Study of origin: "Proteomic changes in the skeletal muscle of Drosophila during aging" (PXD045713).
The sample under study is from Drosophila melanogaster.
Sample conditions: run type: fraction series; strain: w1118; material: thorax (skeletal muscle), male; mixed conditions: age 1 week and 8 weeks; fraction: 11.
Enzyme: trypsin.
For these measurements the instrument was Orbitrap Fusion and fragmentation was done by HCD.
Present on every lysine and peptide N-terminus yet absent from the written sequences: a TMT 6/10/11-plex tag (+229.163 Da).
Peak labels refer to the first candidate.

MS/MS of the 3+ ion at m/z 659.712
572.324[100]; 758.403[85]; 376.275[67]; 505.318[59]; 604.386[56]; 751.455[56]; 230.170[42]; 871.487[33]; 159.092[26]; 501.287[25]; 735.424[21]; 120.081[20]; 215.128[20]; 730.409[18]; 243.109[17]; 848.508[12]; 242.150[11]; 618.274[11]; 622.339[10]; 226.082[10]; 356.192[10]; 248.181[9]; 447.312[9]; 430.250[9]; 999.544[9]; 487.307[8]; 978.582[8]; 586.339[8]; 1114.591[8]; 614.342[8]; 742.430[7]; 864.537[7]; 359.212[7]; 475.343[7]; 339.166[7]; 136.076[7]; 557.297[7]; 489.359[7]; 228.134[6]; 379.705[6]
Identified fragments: 120.081 imm F, 159.092 imm W, 228.134 int. NL, 230.170 cleaved tag, 242.150 int. LQ, 243.109 int. QN, 356.192 int. LQN, 359.212 b1, 376.275 y1, 430.250 b2, 487.307 y2-H2O, 501.287 b3, 505.318 y2, 572.324 b4, 604.386 y3, 730.409 y10-NH3^2+, 751.455 y4, 758.403 b5, 864.537 y5, 871.487 b6, 978.582 y6, 999.544 b7
Sequences that fit:
* EAAAWLQNLFVEK, 99%
Modifications: only the fixed ones | Molecular formula: C87[13C]8H147N19[15N]2O24 | Calculated monoisotopic mass: 1976.1137 Da | Bonds covered: 12 of 12 | Protein match: 1-Acylglycerol-3-phosphate O-acyltransferase 3, isoform E (Agpat3, D5AEK7) | Protein positions: 284-296 | Taxon: Drosophila melanogaster | Measured neutral mass: 1976.114 Da | Order taken from the database: none